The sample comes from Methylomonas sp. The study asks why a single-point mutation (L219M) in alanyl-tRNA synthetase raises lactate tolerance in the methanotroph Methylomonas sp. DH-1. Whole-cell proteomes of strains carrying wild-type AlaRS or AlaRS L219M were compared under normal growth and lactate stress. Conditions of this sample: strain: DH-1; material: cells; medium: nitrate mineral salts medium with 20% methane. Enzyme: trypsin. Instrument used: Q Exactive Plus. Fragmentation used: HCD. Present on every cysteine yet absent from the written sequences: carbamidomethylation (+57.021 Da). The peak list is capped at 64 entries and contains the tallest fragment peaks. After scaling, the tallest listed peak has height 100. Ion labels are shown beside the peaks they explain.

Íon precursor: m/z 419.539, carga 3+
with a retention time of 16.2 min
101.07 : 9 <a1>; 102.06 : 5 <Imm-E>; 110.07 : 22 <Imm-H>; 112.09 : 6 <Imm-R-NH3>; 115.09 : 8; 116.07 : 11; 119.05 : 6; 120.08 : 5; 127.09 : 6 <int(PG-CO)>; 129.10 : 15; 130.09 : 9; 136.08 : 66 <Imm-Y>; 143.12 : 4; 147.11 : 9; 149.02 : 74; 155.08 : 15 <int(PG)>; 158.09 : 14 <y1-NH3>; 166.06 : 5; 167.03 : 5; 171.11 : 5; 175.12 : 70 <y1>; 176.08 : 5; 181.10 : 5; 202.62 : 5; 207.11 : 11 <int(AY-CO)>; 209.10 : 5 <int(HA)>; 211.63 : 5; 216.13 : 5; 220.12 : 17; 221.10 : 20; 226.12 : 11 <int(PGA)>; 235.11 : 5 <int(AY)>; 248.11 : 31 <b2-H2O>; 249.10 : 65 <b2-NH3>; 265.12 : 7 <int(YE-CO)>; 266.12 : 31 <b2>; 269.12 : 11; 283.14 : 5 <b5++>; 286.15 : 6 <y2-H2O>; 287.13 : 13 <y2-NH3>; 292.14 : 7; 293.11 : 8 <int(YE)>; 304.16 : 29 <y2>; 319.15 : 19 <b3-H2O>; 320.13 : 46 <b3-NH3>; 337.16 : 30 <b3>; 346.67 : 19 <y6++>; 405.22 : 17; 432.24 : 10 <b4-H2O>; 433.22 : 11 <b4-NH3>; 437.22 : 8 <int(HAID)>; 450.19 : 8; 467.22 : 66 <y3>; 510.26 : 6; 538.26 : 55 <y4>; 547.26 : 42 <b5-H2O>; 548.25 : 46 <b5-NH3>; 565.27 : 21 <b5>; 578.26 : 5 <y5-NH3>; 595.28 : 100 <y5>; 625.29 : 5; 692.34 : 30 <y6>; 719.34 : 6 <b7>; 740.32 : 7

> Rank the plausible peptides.
- QHAIDPGAYER | 0.99

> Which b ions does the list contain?
b2, b3, b5 and b7.

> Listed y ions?
y1, y2, y3, y4, y5 and y6.

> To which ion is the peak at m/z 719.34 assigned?
Identity of m/z 719.34: b7 - the first 7 residues (QHAIDPG), charge 1+.